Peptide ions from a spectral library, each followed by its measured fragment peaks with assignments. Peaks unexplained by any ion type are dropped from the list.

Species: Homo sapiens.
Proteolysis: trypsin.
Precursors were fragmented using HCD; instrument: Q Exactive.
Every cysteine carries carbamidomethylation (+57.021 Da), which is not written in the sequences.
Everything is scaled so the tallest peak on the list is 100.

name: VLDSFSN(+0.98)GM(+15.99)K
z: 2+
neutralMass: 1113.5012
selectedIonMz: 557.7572
ions:
  120.081: 9  # imm(F)
  129.102: 31  # y1-H2O+
  130.086: 11  # y1-NH3+
  147.113: 22  # y1+
  185.165: 100  # a2+
  213.160: 34  # b2+
  229.118: 9  # int. LD
  287.170: 16  # y3-CH4SO+
  328.186: 11  # b3+
  351.169: 24  # y3+
  402.200: 9  # y4-CH4SO+
  466.197: 19  # y4+
  489.230: 14  # y5-CH4SO+
  553.227: 24  # y5+
  636.299: 9  # y6-CH4SO+
  700.296: 11  # y6+
  723.329: 15  # y7-CH4SO+
  787.328: 25  # y7+
  838.357: 59  # y8-CH4SO+
  884.344: 13  # y8-H2O+
  902.355: 57  # y8+
  1015.443: 14  # y9+
Match confidence: 99%

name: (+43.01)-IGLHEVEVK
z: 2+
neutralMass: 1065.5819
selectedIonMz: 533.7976
ions:
  129.102: 100  # a1+
  130.086: 46  # y1-NH3+
  143.118: 10  # int. GL-CO
  147.113: 88  # y1+
  157.097: 17  # b1+
  171.113: 15  # int. GL
  214.118: 31  # b2+
  228.170: 11  # y2-H2O+
  246.181: 87  # y2+
  267.108: 13  # int. HE
  370.700: 72  # y6++
  427.242: 22  # y7++
  437.214: 14  # int. GLHE
  455.753: 66  # y8++
  474.292: 20  # y4+
  495.219: 25  # int. HEVE
  593.304: 13  # b5+
  603.334: 37  # y5+
  692.373: 10  # b6+
  740.393: 56  # y6+
  821.413: 21  # b7+
  910.497: 37  # y8+
Match confidence: 85%

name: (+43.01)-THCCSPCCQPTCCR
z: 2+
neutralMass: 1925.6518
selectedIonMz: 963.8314
ions:
  175.119: 15  # y1+
  264.109: 29  # b2-H2O+
  282.119: 39  # b2+
  298.096: 18  # int. HC
  321.068: 9  # int. CC
  335.149: 14  # y2+
  408.100: 8  # int. CCS
  414.155: 11  # a3+
  442.150: 23  # b3+
  495.180: 13  # y3+
  596.227: 9  # y4+
  602.180: 20  # b4+
  671.201: 11  # b5-H2O+
  676.253: 9  # y5-NH3+
  689.212: 21  # b5+
  693.279: 91  # y5+
  821.338: 16  # y6+
  891.805: 44  # y13++
  892.306: 75  # y13++ isotope
  955.319: 21  # precursor-NH3++
  955.819: 29  # precursor-NH3++ isotope
  981.370: 12  # y7+
  1234.378: 9  # b9+
  1238.452: 100  # y9+
  1325.484: 42  # y10+
  1485.515: 47  # y11+
  1645.544: 56  # y12+
  1646.547: 62  # y12+ isotope
Match confidence: 90%